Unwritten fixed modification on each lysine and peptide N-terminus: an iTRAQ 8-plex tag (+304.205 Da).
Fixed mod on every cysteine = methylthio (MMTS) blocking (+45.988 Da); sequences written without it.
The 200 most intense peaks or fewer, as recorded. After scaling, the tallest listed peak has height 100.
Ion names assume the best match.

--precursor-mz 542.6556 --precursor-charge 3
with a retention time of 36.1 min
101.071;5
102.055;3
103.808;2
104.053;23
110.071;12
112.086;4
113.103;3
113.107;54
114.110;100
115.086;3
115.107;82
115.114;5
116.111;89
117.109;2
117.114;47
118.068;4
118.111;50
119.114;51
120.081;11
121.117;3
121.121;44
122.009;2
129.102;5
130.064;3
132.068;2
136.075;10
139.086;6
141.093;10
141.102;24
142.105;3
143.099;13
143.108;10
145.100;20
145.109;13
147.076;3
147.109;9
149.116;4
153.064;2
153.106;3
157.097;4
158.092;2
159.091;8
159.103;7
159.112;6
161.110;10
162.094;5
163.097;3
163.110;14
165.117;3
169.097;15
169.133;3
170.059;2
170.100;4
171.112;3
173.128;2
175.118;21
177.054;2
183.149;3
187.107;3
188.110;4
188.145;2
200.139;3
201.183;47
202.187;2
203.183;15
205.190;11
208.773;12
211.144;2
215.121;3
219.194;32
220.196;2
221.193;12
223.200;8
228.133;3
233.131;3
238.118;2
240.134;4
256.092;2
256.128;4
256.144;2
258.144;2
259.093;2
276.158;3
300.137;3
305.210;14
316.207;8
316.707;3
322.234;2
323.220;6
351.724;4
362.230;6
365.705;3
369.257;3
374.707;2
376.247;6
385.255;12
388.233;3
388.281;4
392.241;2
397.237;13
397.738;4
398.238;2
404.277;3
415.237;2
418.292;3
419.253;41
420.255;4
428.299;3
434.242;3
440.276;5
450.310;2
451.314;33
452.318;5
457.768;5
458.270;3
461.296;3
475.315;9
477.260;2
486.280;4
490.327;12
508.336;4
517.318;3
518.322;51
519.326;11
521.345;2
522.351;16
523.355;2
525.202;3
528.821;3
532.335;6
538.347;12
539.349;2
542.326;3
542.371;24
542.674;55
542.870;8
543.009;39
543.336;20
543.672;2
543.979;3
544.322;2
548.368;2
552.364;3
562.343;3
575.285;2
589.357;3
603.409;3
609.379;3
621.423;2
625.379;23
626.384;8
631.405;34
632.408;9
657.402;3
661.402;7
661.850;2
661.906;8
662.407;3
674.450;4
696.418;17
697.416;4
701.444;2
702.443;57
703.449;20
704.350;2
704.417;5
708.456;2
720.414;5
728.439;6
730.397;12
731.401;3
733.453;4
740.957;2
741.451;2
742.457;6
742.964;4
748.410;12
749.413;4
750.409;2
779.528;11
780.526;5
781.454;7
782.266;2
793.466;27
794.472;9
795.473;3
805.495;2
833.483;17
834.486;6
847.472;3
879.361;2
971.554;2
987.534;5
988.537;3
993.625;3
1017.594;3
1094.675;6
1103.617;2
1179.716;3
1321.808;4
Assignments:
y1 451.314
y2 538.347
y3 625.379
y4 696.418
y5 793.466
y5(2+) 397.237
b1 419.253
b2 518.322
b3 631.405
b4 702.443
b5 833.483
y5-H2O(2+) 388.233
a2 490.327
a3 603.409
a4 674.450
internal PAS-H2O 238.118
internal PAS 256.128
internal AMP 300.137
internal VLAM 415.237
imm. M 104.053
tag ion 305.210
reporter 113.103
reporter 113.107
reporter 114.110
reporter 115.107
reporter 115.114
reporter 116.111
reporter 117.109
reporter 117.114
reporter 118.111
reporter 119.114
reporter 121.117
reporter 121.121
y5(2+) 13C 397.738
y5(2+) 13C2 398.238
b1 13C 420.255
y1 13C 452.318
b2 13C 519.326
y2 13C 539.349
y3 13C 626.384
b3 13C 632.408
y4 13C 697.416
b4 13C 703.449
y5 13C 794.472
y5 13C2 795.473
b5 13C 834.486
Candidate: NVLAMPASSK, near certain
Chemical formula: C57[13C]14H124N18[15N]2O20S; Calculated monoisotopic mass: 1624.9432 Da; Intensity explained: 51%; Bond coverage: 9 of 9; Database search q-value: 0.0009; Measured neutral mass: 1624.945 Da; Order taken from the database: none
Probable co-eluting peptide: GIGESVASVAK [z=3] - b2 475.315, y2 522.351, b3 532.335, y3 621.423, y4 708.456, b5 748.410

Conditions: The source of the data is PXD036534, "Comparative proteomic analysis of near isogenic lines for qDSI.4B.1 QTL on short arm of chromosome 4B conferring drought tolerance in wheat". Species sampled: Triticum aestivum. Experimental condition: strain: near-isogenic line pair qDSI.4B.1-8; material: flag leaf; time: 7 days after anthesis; fraction: 8. Proteins were subjected to digestion with trypsin. Mass spectrometer: Q Exactive HF.